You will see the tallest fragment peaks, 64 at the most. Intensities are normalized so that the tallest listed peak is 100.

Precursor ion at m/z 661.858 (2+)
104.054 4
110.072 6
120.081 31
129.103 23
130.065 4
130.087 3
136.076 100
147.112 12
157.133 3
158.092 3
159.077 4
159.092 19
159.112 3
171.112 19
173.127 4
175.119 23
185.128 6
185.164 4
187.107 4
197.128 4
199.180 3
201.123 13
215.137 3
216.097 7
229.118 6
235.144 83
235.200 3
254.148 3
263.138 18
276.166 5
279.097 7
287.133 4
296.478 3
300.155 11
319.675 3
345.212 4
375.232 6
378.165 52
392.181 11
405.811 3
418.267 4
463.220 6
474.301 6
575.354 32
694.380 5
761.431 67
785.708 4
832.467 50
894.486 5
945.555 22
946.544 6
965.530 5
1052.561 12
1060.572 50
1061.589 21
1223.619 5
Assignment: VYDLAWTVVTR [0.99]
Modifications: none | Backbone bonds with an ion: 9 of 10 | Neutral mass: 1321.701 Da
Annotation: 136.076 [imm Y], 235.144 [a2], 761.431 [y6], 378.165 [b3], 1060.572 [y9], 832.467 [y7], 575.354 [y5], 175.119 [y1], 945.555 [y8], 159.092 [imm W], 263.138 [b2], 201.123 [int TV], 300.155 [int DLA], 392.181 [int YDL], 279.097 [int YD], 474.301 [y4], 185.128 [int LA], 375.232 [y3], 463.220 [int YDLA], 229.118 [int DL], 276.166 [y2], 173.127 [int TV-28], 157.133 [int LA-28], 158.092 [y1-17]

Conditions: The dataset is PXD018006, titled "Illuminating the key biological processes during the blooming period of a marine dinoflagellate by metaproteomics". Derived from Prorocentrum donghaiense. Trypsin digestion, Strata-X C18 desalting, high-pH reversed-phase fractionation into 10 fractions, each analysed twice by nano-LC-MS/MS on a Q Exactive HF, data-dependent top-30 acquisition, label-free. Sample details: material: cells (field phytoplankton); setting: coastal sea, dinoflagellate bloom area; extract: tryptic peptides, high-pH reversed-phase fraction. Cleavage enzyme: trypsin. These are HCD spectra acquired on Q Exactive HF.